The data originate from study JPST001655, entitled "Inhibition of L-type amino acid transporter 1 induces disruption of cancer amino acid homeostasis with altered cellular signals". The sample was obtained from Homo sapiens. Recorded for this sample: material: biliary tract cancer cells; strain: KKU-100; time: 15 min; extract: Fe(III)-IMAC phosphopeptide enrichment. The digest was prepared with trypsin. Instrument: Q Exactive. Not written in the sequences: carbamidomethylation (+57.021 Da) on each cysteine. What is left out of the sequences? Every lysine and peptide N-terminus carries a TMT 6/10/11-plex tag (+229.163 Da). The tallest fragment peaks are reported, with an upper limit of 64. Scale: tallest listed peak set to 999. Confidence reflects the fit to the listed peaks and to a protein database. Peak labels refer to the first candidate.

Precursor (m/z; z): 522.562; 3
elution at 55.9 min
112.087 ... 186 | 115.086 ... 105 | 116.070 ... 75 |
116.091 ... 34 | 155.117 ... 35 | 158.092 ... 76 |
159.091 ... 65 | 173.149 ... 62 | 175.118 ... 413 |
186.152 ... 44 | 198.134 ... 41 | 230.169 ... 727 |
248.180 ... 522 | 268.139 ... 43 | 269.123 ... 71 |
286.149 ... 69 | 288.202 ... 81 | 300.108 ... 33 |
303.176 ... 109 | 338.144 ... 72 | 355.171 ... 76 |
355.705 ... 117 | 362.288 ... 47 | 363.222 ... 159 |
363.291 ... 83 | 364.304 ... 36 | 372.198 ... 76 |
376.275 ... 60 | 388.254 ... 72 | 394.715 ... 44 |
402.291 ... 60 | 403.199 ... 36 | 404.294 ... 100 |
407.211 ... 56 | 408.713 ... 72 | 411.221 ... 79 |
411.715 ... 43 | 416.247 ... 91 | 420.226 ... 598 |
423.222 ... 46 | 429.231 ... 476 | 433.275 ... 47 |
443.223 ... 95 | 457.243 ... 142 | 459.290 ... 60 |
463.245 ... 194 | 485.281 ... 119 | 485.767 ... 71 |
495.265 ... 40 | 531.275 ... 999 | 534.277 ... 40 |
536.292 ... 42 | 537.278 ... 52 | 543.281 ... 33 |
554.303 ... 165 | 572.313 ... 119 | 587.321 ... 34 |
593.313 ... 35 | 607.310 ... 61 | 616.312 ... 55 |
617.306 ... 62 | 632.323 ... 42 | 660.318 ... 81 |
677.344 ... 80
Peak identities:
175.118 y1
303.176 y2
416.247 b1
531.275 b2
660.318 b3
408.713 b4 2+
158.092 y1-NH3
286.149 y2-NH3
372.198 y3-H3PO4
485.281 y4-H3PO4
443.223 b5-H3PO4 2+
388.254 a1
632.323 a3
112.087 imm(R-NH3)
159.091 imm(W)
230.169 cleaved tag
ID: WDERS(ph)LS(ph)QR - 0.99
Modifications: phosphorylation on S5 and phosphorylation on S7; Formula: C57[13C]4H99N18[15N]O25P2; Matched intensity: 41%; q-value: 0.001; Organism: Homo sapiens; Order not shown by the fragments: S5-S7